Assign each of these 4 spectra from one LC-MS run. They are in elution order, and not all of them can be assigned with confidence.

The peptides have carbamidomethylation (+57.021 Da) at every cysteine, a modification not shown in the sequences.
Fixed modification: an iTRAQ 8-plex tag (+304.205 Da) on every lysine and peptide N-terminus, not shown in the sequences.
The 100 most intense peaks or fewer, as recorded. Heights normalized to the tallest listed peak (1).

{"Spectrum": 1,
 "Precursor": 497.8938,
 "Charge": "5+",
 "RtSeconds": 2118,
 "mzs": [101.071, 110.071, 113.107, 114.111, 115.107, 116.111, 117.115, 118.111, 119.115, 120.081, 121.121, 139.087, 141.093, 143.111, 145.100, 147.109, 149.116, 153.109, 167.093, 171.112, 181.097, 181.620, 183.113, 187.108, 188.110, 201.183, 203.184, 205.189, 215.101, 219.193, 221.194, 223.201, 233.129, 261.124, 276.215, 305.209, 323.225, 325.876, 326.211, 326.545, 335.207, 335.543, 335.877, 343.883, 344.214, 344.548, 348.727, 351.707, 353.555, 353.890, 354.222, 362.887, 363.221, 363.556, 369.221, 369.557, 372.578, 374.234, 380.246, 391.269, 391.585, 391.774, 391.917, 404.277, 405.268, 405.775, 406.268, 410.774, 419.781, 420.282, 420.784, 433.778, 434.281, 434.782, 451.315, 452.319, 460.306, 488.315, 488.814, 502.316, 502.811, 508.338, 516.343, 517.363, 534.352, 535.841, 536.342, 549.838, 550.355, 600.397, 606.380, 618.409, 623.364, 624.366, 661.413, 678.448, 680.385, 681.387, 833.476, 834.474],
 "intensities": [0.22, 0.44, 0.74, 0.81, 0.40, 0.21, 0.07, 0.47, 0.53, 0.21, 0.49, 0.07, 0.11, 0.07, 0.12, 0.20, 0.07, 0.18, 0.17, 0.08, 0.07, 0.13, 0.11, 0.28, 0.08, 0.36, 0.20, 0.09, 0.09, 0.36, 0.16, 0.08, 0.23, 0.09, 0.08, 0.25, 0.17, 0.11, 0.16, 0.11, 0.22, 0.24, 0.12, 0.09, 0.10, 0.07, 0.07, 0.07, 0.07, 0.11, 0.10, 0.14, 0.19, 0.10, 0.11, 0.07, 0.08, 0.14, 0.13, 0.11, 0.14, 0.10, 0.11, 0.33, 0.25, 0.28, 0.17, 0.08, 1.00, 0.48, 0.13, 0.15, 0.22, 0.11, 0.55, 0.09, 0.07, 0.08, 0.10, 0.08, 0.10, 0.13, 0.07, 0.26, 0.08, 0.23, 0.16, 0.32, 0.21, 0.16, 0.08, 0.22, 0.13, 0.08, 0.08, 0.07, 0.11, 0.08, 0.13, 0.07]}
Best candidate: unknown

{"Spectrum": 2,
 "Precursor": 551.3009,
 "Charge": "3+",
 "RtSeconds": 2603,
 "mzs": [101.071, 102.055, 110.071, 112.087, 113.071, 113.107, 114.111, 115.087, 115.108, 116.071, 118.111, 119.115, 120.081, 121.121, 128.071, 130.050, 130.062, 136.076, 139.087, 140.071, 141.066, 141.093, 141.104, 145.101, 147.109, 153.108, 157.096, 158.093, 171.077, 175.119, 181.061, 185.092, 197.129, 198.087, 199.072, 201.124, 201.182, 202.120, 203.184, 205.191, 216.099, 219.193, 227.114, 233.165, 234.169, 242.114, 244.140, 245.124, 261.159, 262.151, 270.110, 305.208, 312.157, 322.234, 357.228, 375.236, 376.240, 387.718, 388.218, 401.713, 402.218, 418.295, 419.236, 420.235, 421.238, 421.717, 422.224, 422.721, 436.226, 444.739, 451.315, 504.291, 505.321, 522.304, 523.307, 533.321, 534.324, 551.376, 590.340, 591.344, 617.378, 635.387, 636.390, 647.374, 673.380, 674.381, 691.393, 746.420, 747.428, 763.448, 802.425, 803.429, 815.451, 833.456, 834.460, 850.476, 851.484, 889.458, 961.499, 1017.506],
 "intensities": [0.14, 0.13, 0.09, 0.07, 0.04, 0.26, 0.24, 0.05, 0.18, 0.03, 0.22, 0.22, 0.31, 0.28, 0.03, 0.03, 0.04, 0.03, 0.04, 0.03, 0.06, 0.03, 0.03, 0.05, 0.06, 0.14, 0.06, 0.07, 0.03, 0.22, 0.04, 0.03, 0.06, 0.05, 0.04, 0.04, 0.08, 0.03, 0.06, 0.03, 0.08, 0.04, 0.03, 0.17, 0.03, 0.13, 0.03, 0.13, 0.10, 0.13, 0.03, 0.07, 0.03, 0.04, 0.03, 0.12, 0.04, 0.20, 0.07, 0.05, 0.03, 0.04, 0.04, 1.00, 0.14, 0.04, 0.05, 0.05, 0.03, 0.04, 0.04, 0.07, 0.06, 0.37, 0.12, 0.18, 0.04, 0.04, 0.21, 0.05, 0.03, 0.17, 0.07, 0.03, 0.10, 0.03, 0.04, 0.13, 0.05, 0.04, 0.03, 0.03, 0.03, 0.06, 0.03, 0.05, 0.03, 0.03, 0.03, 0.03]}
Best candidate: DLGTE[-18.0106]SQIFISR, probability 65%; alternatively DLGTES[-18.0106]QIFISR, probability 15%; alternatively DLGT[-18.0106]ESQIFISR, probability 10%
What each peak is (best match): 101.071 is Q immonium, 112.087 is R-NH3 immonium, 113.107 is tag reporter, 114.111 is tag reporter, 115.108 is tag reporter, 118.111 is tag reporter, 119.115 is tag reporter, 121.121 is tag reporter, 158.093 is y1-NH3, 171.077 is E[-18.0106]S-CO internal, 175.119 is y1, 181.061 is E[-18.0106]S-H2O internal, 198.087 is SQ-H2O internal, 199.072 is E[-18.0106]S internal, 201.124 is IS internal, 216.099 is SQ internal, 233.165 is IF-CO internal, 234.169 is IF-CO internal M+1, 244.140 is y2-H2O, 245.124 is y2-NH3, 261.159 is IF internal, 262.151 is y2, 270.110 is GTE[-18.0106] internal, 357.228 is y3-H2O, 375.236 is y3, 376.240 is y3 M+1, 420.235 is b1, 421.238 is b1 M+1, 504.291 is y4-H2O, 505.321 is a2, 522.304 is y4, 523.307 is y4 M+1, 533.321 is b2, 534.324 is b2 M+1, 590.340 is b3, 591.344 is b3 M+1, 617.378 is y5-H2O, 635.387 is y5, 636.390 is y5 M+1, 673.380 is b4-H2O, 674.381 is b4-H2O M+1, 691.393 is b4, 746.420 is y6-NH3, 747.428 is y6-NH3 M+1, 763.448 is y6, 802.425 is b5, 803.429 is b5 M+1, 833.456 is y7-NH3, 834.460 is y7-NH3 M+1, 850.476 is y7, 851.484 is y7 M+1, 889.458 is b6, 961.499 is y8, 1017.506 is b7

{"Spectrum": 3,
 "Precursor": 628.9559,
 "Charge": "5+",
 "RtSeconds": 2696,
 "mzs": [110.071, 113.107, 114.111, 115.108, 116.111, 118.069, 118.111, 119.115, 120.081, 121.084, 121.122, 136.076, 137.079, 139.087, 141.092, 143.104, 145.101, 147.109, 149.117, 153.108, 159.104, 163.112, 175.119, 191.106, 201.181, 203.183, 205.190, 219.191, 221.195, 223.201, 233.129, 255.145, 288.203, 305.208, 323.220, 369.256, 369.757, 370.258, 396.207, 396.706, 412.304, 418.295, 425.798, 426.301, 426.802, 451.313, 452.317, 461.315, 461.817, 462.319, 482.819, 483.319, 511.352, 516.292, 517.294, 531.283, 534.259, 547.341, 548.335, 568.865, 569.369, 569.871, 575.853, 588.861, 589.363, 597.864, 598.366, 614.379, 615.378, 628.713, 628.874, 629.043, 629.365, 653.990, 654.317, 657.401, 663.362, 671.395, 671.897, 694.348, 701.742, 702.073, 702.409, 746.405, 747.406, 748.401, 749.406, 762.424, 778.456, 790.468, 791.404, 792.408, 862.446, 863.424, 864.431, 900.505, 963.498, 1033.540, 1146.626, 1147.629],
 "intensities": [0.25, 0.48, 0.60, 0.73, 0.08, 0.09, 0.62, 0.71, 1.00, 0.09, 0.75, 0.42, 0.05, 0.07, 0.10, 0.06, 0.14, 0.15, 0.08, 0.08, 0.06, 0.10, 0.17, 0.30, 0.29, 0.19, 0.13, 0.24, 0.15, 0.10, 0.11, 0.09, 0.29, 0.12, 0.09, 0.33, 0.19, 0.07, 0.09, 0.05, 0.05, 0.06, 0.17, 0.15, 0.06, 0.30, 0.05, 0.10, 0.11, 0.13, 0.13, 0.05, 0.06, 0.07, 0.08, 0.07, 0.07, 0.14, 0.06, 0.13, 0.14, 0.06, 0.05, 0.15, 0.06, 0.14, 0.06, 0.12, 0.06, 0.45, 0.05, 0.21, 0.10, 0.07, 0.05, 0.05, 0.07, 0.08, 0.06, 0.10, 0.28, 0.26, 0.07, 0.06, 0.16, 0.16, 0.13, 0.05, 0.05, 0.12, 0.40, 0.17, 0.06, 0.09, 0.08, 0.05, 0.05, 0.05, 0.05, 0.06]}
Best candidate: KINETFVDKDFVPYQDIR via the M+1 peak, probability 99%
Order not shown by the fragments: V7-D8, K9-D10, F11-V12, Q15-D16
What each peak is: 113.107 is tag reporter, 114.111 is tag reporter, 115.108 is tag reporter, 116.111 is tag reporter, 118.111 is tag reporter, 119.115 is tag reporter, 121.122 is tag reporter, 136.076 is Y immonium, 137.079 is Y immonium M+1, 175.119 is y1, 288.203 is y2, 305.208 is whole tag, 369.256 is b1++, 369.757 is b1++ M+1, 370.258 is b1++ M+2, 396.207 is y6++, 396.706 is y6++ M+1, 425.798 is b2++, 426.301 is b2++ M+1, 426.802 is b2++ M+2, 482.819 is b3++, 483.319 is b3++ M+1, 531.283 is y4, 547.341 is b4++, 588.861 is b5-H2O++, 589.363 is b5-H2O++ M+1, 597.864 is b5++, 598.366 is b5++ M+1, 671.395 is b6++, 671.897 is b6++ M+1, 694.348 is y5, 701.742 is b10+++, 702.073 is b10+++ M+1, 702.409 is b10+++ M+2, 762.424 is VDKD internal, 778.456 is b8++, 791.404 is y6, 792.408 is y6 M+1

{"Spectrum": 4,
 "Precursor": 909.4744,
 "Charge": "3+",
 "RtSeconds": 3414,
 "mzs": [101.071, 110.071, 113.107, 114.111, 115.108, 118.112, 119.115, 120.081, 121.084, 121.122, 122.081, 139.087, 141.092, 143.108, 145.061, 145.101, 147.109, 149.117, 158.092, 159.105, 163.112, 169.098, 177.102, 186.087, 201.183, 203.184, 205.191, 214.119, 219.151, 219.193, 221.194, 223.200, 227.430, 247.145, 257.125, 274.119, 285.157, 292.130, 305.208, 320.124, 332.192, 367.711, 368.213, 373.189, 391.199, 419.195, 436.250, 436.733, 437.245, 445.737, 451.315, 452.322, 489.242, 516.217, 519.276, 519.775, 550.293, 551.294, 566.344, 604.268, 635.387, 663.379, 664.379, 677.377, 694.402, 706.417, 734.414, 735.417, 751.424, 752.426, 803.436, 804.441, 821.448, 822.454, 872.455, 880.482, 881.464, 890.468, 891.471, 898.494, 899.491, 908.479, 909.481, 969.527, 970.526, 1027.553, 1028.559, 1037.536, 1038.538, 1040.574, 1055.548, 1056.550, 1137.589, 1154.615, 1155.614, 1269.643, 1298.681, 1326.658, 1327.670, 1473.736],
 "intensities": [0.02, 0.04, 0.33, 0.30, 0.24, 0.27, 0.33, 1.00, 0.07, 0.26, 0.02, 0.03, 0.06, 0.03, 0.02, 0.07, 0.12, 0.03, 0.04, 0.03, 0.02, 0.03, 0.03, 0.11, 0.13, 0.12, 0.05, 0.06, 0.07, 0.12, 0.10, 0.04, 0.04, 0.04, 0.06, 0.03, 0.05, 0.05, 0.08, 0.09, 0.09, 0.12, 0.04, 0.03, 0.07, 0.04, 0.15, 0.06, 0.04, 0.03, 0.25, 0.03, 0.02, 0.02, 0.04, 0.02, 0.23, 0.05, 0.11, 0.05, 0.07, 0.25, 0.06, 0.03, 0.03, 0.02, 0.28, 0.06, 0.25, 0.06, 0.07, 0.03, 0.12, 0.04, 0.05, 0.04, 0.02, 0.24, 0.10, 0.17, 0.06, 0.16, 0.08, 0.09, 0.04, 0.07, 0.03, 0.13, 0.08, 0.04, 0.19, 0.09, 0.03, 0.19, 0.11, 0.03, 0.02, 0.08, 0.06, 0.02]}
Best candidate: MNLASSFVN[+0.9840]GFVNAAFGQDK, probability 90%
Order not shown by the fragments: S6-F7, V12-N13
What each peak is: 101.071 is Q immonium, 113.107 is tag reporter, 114.111 is tag reporter, 115.108 is tag reporter, 118.112 is tag reporter, 119.115 is tag reporter, 121.122 is tag reporter, 158.092 is NA-CO internal, 186.087 is NA internal, 214.119 is VN internal, 219.151 is FV-CO internal, 247.145 is FV internal, 257.125 is NAA internal, 285.157 is VNA internal, 320.124 is N[+0.9840]GF internal, 419.195 is FVN[+0.9840]G internal, 436.250 is b1, 451.315 is y1, 452.322 is y1 M+1, 550.293 is b2, 551.294 is b2 M+1, 566.344 is y2, 635.387 is a3, 663.379 is b3, 664.379 is b3 M+1, 677.377 is y3-NH3, 694.402 is y3, 706.417 is a4, 734.414 is b4, 735.417 is b4 M+1, 751.424 is y4, 752.426 is y4 M+1, 803.436 is b5-H2O, 804.441 is b5-H2O M+1, 821.448 is b5, 822.454 is b5 M+1, 880.482 is y5-H2O, 881.464 is y5-NH3, 890.468 is b6-H2O, 891.471 is b6-H2O M+1, 898.494 is y5, 899.491 is y5 M+1, 969.527 is y6, 970.526 is y6 M+1, 1027.553 is a7, 1028.559 is a7 M+1, 1037.536 is b7-H2O, 1038.538 is b7-H2O M+1, 1040.574 is y7, 1055.548 is b7, 1056.550 is b7 M+1, 1137.589 is b8-NH3, 1154.615 is b8, 1155.614 is b8 M+1, 1269.643 is b9, 1326.658 is b10, 1327.670 is b10 M+1, 1473.736 is b11

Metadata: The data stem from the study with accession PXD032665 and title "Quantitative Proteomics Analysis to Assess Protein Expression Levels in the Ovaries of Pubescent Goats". Biological source: Capra hircus. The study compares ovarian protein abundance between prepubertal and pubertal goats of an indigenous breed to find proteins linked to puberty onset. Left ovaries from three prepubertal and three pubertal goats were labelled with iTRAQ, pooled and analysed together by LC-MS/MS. The sample: strain: Anhui white goat; material: ovary; itraq mix: prepubertal and pubertal ovaries. Proteins were cut into peptides with trypsin. These spectra were measured on Q Exactive HF.